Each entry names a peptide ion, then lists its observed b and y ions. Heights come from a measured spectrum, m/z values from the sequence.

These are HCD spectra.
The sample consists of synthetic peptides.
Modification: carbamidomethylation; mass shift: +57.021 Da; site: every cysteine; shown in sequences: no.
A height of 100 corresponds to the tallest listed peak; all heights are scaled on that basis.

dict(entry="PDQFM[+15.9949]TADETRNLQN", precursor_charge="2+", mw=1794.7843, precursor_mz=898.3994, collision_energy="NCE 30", mz=[341.146, 1161.549, 989.465, 1060.502, 213.087, 488.214, 745.395, 1308.585, 874.438, 832.373, 768.343, 635.249, 261.119, 711.801, 1455.653, 644.347, 922.361, 133.061, 807.334, 1535.679, 654.780, 1422.595, 792.360, 374.203], abundance=[100, 63, 46, 43, 31, 31, 31, 29, 28, 26, 19, 18, 17, 16, 15, 13, 7, 6, 6, 5, 4, 4, 3, 2], label=["b3", "y10", "y8", "y9", "b2", "b4", "y6", "y11", "y7", "b14 2+", "b13 2+", "b5", "y2", "b12 2+", "y12", "y5", "b8", "y1", "b7", "b13", "b11 2+", "b12", "y13 2+", "y3"])

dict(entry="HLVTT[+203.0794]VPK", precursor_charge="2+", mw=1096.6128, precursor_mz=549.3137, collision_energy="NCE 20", mz=[251.150, 847.477, 244.166, 748.409, 960.561, 350.219, 854.462, 647.361], abundance=[100, 86, 25, 22, 20, 17, 10, 2], label=["b2", "y6", "y2", "y5", "y7", "b3", "b6", "y4"])

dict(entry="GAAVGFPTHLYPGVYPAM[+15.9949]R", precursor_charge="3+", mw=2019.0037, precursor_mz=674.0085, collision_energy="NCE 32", mz=[200.103, 906.450, 490.244, 129.066, 759.382, 1069.514, 861.427, 453.729, 809.397, 299.171, 660.332, 1114.568, 1182.598, 245.626, 951.505, 832.916, 910.961, 175.119, 327.157, 356.193, 393.191, 503.261, 946.480, 838.421, 1319.656, 710.856, 1268.642, 1367.711, 1420.704, 405.202, 476.256, 684.359, 1517.757], abundance=[100, 75, 41, 36, 33, 32, 30, 23, 14, 13, 12, 12, 11, 9, 9, 8, 8, 6, 5, 4, 4, 4, 4, 3, 3, 2, 2, 2, 2, 1, 1, 1, 1], label=["b3", "y8", "y4", "b2", "y13 2+", "y9", "y15 2+", "y8 2+", "y7", "b4", "y11 2+", "b11", "y10", "y4 2+", "b10", "y14 2+", "y16 2+", "y1", "y5 2+", "b5", "y3", "b6", "y17 2+", "b9", "y11", "y12 2+", "b13", "b14", "y12", "y7 2+", "b10 2+", "b14 2+", "y13"])

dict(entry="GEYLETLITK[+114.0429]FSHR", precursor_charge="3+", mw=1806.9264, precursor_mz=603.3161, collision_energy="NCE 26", mz=[811.438, 673.365, 729.907, 608.844, 187.071, 350.135, 558.320, 889.464, 501.778, 546.278, 1002.548, 445.236, 463.219, 399.210, 788.416, 175.119, 312.178], abundance=[100, 69, 63, 21, 19, 15, 6, 6, 4, 4, 4, 3, 3, 2, 2, 1, 1], label=["y12 2+", "y10 2+", "y11 2+", "y9 2+", "b2", "b3", "y8 2+", "y6", "y7 2+", "y4", "y7", "y6 2+", "b4", "y3", "y5", "y1", "y2"])

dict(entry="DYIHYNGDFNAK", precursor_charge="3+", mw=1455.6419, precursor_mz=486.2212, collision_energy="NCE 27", mz=[589.783, 533.241, 928.416, 479.261, 651.310, 765.353, 279.098, 332.193, 671.315, 594.288, 218.150, 529.241, 147.113, 240.134, 692.304, 432.188, 863.368, 297.648, 806.347, 978.395, 1065.475, 403.677], abundance=[100, 79, 60, 40, 23, 19, 16, 15, 14, 13, 9, 7, 6, 4, 4, 3, 3, 2, 2, 2, 2, 1], label=["y10 2+", "y9 2+", "y8", "y4", "y6", "y7", "b2", "y3", "y11 2+", "y5", "y2", "b4", "y1", "y4 2+", "b5", "b7 2+", "b7", "y5 2+", "b6", "b8", "y9", "b6 2+"])

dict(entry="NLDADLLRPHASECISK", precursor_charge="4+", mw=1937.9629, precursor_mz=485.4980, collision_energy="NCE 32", mz=[763.393, 649.338, 571.286, 705.880, 532.944, 234.145, 723.334, 470.922, 147.113, 794.371, 798.912, 509.265, 592.796, 507.260, 856.425, 636.302, 228.134, 347.229, 1028.483, 514.745, 755.393, 608.981, 397.689], abundance=[100, 80, 72, 53, 48, 38, 34, 28, 25, 23, 22, 21, 21, 19, 19, 16, 12, 10, 8, 7, 7, 6, 2], label=["y13 2+", "y11 2+", "y15 3+", "y12 2+", "y14 3+", "y2", "y6", "y12 3+", "y1", "y7", "y14 2+", "y13 3+", "y10 2+", "y4", "y15 2+", "y5", "b2", "y3", "y9", "y9 2+", "b7", "y16 3+", "y7 2+"])

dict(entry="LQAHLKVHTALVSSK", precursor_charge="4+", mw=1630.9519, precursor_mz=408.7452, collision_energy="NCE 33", mz=[321.177, 147.113, 234.145, 533.329, 420.245, 604.366, 705.414, 242.150, 591.864, 495.956, 535.322, 421.740, 440.598, 464.280, 471.274, 450.246, 550.322, 660.393, 842.473, 941.541, 606.864, 313.187, 343.538, 1069.636], abundance=[100, 67, 61, 52, 47, 41, 40, 24, 22, 20, 19, 18, 18, 18, 18, 17, 16, 16, 16, 10, 9, 7, 3, 3], label=["y3", "y1", "y2", "y5", "y4", "y6", "y7", "b2", "y11 2+", "b14 3+", "y10 2+", "y8 2+", "y12 3+", "b8 2+", "y9 2+", "b4", "b10 2+", "y12 2+", "y8", "y9", "b11 2+", "b3", "b9 3+", "y10"])

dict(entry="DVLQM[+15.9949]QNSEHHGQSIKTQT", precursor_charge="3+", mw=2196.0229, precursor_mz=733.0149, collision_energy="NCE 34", mz=[215.103, 477.267, 328.187, 733.853, 248.124, 349.172, 871.400, 500.265, 862.463, 797.882, 999.522, 568.794, 120.066, 456.245, 676.831, 677.383, 590.351, 603.281, 731.339, 935.429, 991.971, 1136.581, 804.347, 633.315], abundance=[100, 29, 20, 12, 11, 11, 11, 10, 10, 7, 7, 6, 5, 5, 5, 5, 4, 4, 3, 3, 3, 3, 2, 1], label=["b2", "y4", "b3", "y13 2+", "y2", "y3", "y15 2+", "y9 2+", "y8", "y14 2+", "y9", "y10 2+", "y1", "b4", "y12 2+", "y6", "y5", "b5", "b6", "y16 2+", "y17 2+", "y10", "b14 2+", "y11 2+"])

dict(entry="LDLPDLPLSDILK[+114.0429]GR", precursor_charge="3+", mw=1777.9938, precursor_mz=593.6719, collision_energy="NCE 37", mz=[1112.642, 902.505, 587.362, 229.118, 474.278, 700.446, 815.473, 1015.589, 232.140, 556.825, 554.282, 667.366, 439.255, 342.202, 1340.753, 175.119, 613.367, 719.407, 1225.726, 294.185, 764.419, 350.727, 964.535, 1437.806], abundance=[100, 67, 62, 42, 38, 30, 26, 25, 18, 18, 12, 11, 9, 7, 7, 5, 5, 5, 5, 4, 3, 2, 1, 1], label=["y9", "y7", "y4", "b2", "y3", "y5", "y6", "y8", "y2", "y9 2+", "b5", "b6", "b4", "b3", "y11", "y1", "y10 2+", "y12 2+", "y10", "y4 2+", "b7", "y5 2+", "b9", "y12"])

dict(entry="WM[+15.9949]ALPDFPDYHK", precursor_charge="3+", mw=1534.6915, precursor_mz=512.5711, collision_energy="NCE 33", mz=[659.315, 330.161, 405.159, 518.243, 334.122, 447.235, 284.172, 562.262, 509.735, 730.323, 403.695, 806.383, 1018.463, 147.113, 921.410, 224.121, 566.277, 877.391, 615.296], abundance=[100, 66, 65, 62, 37, 34, 26, 26, 23, 17, 14, 14, 13, 11, 6, 2, 2, 2, 1], label=["y5", "y5 2+", "b3", "b4", "b2", "y3", "y2", "y4", "y8 2+", "b6", "y6 2+", "y6", "y8", "y1", "y7", "y3 2+", "y9 2+", "b7", "b5"])

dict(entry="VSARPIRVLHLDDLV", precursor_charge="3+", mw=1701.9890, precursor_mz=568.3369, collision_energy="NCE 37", mz=[736.920, 565.351, 679.407, 118.086, 496.822, 793.462, 414.246, 621.893, 231.170, 390.746, 356.187, 440.280], abundance=[100, 37, 20, 9, 6, 4, 3, 3, 2, 2, 1, 1], label=["b13 2+", "b10 2+", "b12 2+", "y1", "b9 2+", "b14 2+", "b4", "b11 2+", "y2", "b7 2+", "y6 2+", "b8 2+"])

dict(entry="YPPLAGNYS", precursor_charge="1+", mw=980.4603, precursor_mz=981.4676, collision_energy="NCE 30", mz=[818.404, 261.123, 471.260, 542.297, 721.352, 358.176, 713.362, 876.425, 599.319], abundance=[100, 46, 31, 30, 30, 29, 26, 22, 11], label=["y8", "b2", "b4", "b5", "y7", "b3", "b7", "b8", "b6"])

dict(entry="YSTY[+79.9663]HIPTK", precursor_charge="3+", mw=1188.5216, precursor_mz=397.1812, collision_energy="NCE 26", mz=[513.736, 345.213, 470.220, 147.113, 248.160, 732.239, 419.697, 458.297, 838.386, 366.623, 251.103, 595.356, 845.323, 298.182, 173.110], abundance=[100, 58, 31, 26, 14, 12, 8, 8, 8, 7, 6, 4, 3, 2, 1], label=["y8 2+", "y3", "y7 2+", "y1", "y2", "b5", "y6 2+", "y4", "y6", "b5 2+", "b2", "y5", "b6", "y5 2+", "y3 2+"])